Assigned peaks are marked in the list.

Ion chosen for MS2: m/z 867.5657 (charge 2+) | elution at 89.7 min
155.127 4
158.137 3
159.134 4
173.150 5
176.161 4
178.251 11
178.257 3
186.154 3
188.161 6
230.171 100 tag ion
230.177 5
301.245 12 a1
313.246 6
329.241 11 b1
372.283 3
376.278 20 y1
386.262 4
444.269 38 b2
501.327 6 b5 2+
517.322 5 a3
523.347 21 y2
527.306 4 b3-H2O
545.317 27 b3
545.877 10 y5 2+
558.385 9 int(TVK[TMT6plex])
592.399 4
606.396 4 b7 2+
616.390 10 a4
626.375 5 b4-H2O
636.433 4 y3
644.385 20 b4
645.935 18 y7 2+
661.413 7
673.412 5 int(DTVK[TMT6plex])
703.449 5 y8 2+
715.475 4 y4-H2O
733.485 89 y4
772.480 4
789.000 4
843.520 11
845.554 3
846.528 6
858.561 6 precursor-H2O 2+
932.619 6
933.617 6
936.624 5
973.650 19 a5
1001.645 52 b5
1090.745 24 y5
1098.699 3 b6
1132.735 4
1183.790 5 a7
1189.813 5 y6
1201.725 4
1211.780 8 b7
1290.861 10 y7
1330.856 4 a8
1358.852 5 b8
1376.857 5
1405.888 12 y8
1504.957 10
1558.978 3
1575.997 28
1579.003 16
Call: [TMT6plex]-VDTVK[TMT6plex]PLFK[TMT6plex] [very high, 99%]
Modifications: a TMT 6/10/11-plex tag on the N-terminus, a TMT 6/10/11-plex tag on K5 and a TMT 6/10/11-plex tag on K9
Elemental formula: C74[13C]12H143N14[15N]3O19
Cleavages seen: 8 of 8
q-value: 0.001
Stretches of unproven order: none

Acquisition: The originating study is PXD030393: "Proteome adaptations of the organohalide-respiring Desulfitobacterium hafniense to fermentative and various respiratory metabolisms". Sample source (organism): Desulfitobacterium hafniense DCB-2. The sample: strain: DCB-2; material: cells; extract: OFF-Gel peptide fraction; fraction: 11. The protein sample was treated with trypsin for digestion. The spectra come from Orbitrap Fusion Lumos, and fragmentation was by HCD.